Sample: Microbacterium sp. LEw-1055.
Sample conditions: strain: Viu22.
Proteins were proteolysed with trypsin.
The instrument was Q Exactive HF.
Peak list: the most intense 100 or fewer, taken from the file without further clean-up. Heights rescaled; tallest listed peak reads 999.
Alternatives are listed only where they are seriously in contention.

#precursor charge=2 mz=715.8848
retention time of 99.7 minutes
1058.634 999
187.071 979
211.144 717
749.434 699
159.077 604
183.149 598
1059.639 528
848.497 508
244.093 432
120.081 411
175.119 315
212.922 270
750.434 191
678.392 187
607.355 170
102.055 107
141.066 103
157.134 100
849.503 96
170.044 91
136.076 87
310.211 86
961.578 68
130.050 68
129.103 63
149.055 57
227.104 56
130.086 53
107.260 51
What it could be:
1) DAGEPLVAASVVFR, 0.99
Chemical formula: C64H103N17O20; Calculated monoisotopic mass: 1429.7565 Da; Bond coverage: 9 of 13; Order not shown by the fragments: D1-A2, S10-F13
Explained peaks: 175.12 -> y1, 607.36 -> y5, 678.39 -> y6, 749.43 -> y7, 848.50 -> y8, 961.58 -> y9, 1058.63 -> y10, 187.07 -> b2, 244.09 -> b3, 159.08 -> a2, 183.15 -> int PL-CO, 211.14 -> int PL, 227.10 -> int EP, 310.21 -> int PLV, 102.06 -> imm(E), 120.08 -> imm(F), 750.43 -> y7 13C, 849.50 -> y8 13C, 1059.64 -> y10 13C